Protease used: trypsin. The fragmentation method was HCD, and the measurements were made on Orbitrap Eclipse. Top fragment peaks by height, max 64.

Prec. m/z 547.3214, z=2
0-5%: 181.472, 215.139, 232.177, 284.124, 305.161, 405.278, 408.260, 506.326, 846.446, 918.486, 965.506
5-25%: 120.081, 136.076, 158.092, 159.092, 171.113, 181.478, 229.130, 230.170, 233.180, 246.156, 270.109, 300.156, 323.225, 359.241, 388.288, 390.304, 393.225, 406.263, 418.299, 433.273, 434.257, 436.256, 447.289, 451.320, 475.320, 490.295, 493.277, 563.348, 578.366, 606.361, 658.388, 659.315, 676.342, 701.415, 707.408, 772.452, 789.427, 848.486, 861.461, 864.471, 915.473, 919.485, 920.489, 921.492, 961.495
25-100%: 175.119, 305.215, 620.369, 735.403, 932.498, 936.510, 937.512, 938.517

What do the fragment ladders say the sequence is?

The neutral mass of the precursor (m/z 547.3214, 2+) is 1092.628 Da.

The y-ion series, read from the C-terminus, with a start of 19.018 (water plus a proton):
y1 175.119: +156.101 = R
y2 246.156: +71.037 = A
y3 359.241: +113.085 = L/I
y? 658.388: +299.147 = a gap that may be L/I + W (this step gives no order)
Going from the last y ion to the whole peptide (MH+): 435.25 = M with the terminal +304.21

b series, N-terminal end first, starting from the mass of a proton (1.007):
b1 436.256: +435.249 = M with the terminal +304.21
b2 493.277: +57.021 = G
b3 606.361: +113.084 = L/I
b4 735.403: +129.042 = E
b5 848.486: +113.083 = L/I
From the final b ion to the whole peptide (MH+ minus water): 227.14 = a gap that may be A + R, or L/I + N, or Q + V (this step gives no order)

[+304.2071]-MGLEIAR matches; calculated mass 1092.629 Da. The mass differences alone cannot distinguish L from I.

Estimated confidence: very high
What each peak is: 158.092: y1-NH3; 175.119: y1; 229.130: y2-NH3; 246.156: y2; 300.156: int. GLE; 305.215: intact tag; 359.241: y3; 408.260: a1; 436.256: b1; 493.277: b2; 578.366: a3; 606.361: b3; 658.388: y6; 707.408: a4; 735.403: b4; 848.486: b5